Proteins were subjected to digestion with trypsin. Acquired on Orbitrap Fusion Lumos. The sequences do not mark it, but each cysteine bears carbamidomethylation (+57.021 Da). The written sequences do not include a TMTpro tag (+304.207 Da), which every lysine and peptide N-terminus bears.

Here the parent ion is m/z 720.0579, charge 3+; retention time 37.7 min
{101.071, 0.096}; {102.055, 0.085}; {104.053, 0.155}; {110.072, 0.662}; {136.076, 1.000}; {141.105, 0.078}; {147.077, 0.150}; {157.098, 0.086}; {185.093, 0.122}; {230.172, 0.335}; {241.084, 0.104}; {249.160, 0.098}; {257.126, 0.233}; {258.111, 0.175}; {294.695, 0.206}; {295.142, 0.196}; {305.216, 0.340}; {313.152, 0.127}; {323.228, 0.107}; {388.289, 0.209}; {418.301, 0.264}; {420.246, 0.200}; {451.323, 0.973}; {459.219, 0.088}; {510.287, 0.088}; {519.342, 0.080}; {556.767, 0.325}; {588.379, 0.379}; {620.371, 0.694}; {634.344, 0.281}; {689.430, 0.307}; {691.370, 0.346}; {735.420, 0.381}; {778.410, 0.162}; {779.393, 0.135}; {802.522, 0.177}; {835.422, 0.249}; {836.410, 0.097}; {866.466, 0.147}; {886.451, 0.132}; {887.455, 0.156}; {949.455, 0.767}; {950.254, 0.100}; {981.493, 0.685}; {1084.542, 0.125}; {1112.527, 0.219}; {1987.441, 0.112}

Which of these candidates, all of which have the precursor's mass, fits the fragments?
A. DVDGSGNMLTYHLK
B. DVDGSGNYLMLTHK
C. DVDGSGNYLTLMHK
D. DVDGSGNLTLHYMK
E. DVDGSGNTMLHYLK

B: DVDGSGNYLMLTHK. Matched b and y ions per candidate: 6 for A, 11 for B, 9 for C, 6 for D and 6 for E.

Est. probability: 99%
Fragment annotation:
* 136.076 = imm. Y
* 451.323 = y1
* 949.455 = b7
* 110.072 = imm. H
* 588.379 = y2
* 691.370 = b4
* 305.216 = whole tag
* 689.430 = y3
* 634.344 = b3
* 835.422 = b6
* 1112.527 = b8
* 294.695 = y2 2+
* 420.246 = b1
* 802.522 = y4
* 778.410 = b5
* 104.053 = imm. M